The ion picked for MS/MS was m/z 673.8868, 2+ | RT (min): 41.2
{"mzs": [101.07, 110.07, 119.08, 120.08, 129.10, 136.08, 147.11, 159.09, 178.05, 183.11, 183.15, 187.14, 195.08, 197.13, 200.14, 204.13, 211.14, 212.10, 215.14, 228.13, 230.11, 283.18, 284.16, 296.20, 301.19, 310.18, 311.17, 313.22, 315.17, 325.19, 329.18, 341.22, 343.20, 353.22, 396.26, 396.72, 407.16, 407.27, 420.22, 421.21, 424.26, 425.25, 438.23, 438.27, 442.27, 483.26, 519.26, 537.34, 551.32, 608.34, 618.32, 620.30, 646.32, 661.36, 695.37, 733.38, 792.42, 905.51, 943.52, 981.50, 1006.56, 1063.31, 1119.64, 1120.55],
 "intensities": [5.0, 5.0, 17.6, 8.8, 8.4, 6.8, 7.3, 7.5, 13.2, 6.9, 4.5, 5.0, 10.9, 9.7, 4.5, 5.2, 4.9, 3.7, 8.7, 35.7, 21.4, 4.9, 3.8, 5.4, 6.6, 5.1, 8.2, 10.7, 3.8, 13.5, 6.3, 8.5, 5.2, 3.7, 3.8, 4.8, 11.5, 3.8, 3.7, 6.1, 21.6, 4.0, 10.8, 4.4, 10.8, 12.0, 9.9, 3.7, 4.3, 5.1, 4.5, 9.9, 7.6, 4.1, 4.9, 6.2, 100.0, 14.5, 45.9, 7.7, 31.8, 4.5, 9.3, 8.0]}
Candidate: AGVITLPSGLQYK
Estimated confidence: almost certain, 99%
PTMs: none
Precursor error: -1.1 ppm
Explained intensity: 56%
Bonds covered: 10 of 12
Order not shown by the fragments: A1-V3
Annotated peaks: a2+ at 101.07, y1-H2O+ at 129.10, immonium Y at 136.08, y1+ at 147.11, LP-CO internal at 183.15, IT-CO internal at 187.14, IT-H2O internal at 197.13, a3+ at 200.14, LP internal at 211.14, IT internal at 215.14, b3+ at 228.13, y2+ at 310.18, a4+ at 313.22, b4+ at 341.22, y7++ at 396.72, y3-H2O+ at 420.22, y3-NH3+ at 421.21, b5-H2O+ at 424.26, y3+ at 438.23, b5+ at 442.27, PSGLQ internal at 483.26, b6-H2O+ at 537.34, y4+ at 551.32, y5+ at 608.34, PSGLQY internal at 646.32, y6+ at 695.37, y7+ at 792.42, y8+ at 905.51, y9+ at 1006.56, y10+ at 1119.64

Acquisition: The sample under study is from Prevotella intermedia ATCC 25611 = DSM 20706. The sample: strain: ATCC 25611. Proteolysis was carried out with trypsin. Mass spectrometer used: Orbitrap Fusion Lumos.